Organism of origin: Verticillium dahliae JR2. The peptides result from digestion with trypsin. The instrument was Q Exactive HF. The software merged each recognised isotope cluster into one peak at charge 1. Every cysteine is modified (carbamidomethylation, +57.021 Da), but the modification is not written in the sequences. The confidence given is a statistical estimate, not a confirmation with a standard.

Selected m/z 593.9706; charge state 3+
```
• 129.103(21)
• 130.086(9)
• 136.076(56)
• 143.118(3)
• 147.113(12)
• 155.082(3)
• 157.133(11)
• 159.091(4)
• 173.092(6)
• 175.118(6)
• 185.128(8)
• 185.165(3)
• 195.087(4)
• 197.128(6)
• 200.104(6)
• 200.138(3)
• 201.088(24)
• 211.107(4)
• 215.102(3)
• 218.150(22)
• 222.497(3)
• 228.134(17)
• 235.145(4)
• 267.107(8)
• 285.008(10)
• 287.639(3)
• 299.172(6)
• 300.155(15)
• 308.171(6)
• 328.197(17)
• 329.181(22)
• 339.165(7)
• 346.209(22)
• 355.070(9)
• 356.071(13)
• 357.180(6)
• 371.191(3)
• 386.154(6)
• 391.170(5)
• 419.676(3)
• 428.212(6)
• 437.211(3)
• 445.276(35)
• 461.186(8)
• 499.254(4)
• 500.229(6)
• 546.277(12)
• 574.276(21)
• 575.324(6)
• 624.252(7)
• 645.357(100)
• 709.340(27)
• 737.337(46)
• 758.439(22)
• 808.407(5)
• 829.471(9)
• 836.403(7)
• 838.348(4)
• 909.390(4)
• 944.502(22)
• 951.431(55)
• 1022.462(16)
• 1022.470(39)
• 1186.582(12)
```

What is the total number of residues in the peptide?
16 residues in total.

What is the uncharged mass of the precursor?
1778.890 Da; that is (m/z − 1.00728) times 3.

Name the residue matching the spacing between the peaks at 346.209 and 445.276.
Here the gap is 99.067, a match for valine (V) with its residue mass of 99.068.

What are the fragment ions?
645.357 (y6); 136.076 (imm. Y); 951.431 (b8); 737.337 (b6); 1022.470 (b9); 445.276 (y4); 709.340 (a6); 201.088 (int AE); 329.181 (y3-NH3); 218.150 (y2); 758.439 (y7); 944.502 (y9); 346.209 (y3); 129.103 (y1-H2O); 574.276 (b5); 228.134 (int VQ); 328.197 (y3-H2O); 300.155 (int DAI); 147.113 (y1); 546.277 (a5); 157.133 (int AI-CO); 130.086 (y1-NH3); 829.471 (y8); 185.128 (int AI); 461.186 (int GHEH); 267.107 (int HE); 836.403 (b7); 428.212 (int AEVQ); 299.172 (int VQA); 173.092 (int AE-CO); 200.104 (int QA); 308.171 (b3); 808.407 (a7); 195.087 (int GH); 287.639 (b5(2+)); 215.102 (int VD); 371.191 (int DAIA); 143.118 (a2); 437.211 (b4); 200.138 (y2-H2O)

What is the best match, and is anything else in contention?
IGHEHYVDAIAEVQAK 99%